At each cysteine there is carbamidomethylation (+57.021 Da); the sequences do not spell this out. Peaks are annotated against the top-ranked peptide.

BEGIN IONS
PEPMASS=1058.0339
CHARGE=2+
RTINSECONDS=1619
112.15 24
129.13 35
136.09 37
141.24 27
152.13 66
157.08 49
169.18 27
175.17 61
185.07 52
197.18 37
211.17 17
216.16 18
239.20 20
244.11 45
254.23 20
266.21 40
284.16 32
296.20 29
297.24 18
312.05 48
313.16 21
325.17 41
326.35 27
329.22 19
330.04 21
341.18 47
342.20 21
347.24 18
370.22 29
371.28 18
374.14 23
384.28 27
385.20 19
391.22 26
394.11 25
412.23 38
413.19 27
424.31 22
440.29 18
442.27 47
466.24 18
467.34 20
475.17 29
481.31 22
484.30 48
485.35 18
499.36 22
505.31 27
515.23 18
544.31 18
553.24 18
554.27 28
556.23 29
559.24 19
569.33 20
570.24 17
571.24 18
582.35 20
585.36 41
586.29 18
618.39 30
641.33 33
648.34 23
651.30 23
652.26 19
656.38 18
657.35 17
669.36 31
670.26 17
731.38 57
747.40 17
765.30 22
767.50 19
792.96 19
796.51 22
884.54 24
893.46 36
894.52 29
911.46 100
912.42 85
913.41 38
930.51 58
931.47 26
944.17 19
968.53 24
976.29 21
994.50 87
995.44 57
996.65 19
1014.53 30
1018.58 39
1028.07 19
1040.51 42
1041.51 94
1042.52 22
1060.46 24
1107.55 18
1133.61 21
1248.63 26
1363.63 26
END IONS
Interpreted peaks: 347.24 -> y3, 484.30 -> y4, 585.36 -> y5, 656.38 -> y6, 911.46 -> y9, 1014.53 -> y20^2+, 185.07 -> b2, 284.16 -> b3, 341.18 -> b4, 412.23 -> b5, 499.36 -> b6, 556.23 -> b7, 669.36 -> b8, 129.13 -> y1-H2O, 329.22 -> y3-H2O, 466.24 -> y4-H2O, 266.21 -> b3-H2O, 394.11 -> b5-H2O, 481.31 -> b6-H2O, 651.30 -> b8-H2O, 157.08 -> a2, 384.28 -> a5, 641.33 -> a8 or y12-H2O^2+, 485.35 -> y4 isotope, 586.29 -> y5 isotope, 670.26 -> b8 isotope
Best candidate: SPVGASGLM[Oxidation]QIM[Oxidation]PGTATHTVK
ID confidence: 99%
PTMs: oxidation on M9 and oxidation on M12
Bond coverage: 13 of 20
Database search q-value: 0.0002
Measured neutral mass: 2114.053 Da
Stretches of unproven order: M9-M12, P13-T15, T19-K21

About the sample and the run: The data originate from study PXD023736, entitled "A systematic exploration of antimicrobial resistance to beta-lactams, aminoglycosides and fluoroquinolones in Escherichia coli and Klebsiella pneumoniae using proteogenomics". Sampled organism(s): Escherichia coli. Sample conditions: material: cell pellet; medium: Mueller-Hinton II broth; time: overnight culture. Digest: trypsin. Fragmentation by HCD; spectra measured on Orbitrap Fusion Lumos. Low-resolution MS/MS; allow 0.5 m/z on fragment masses.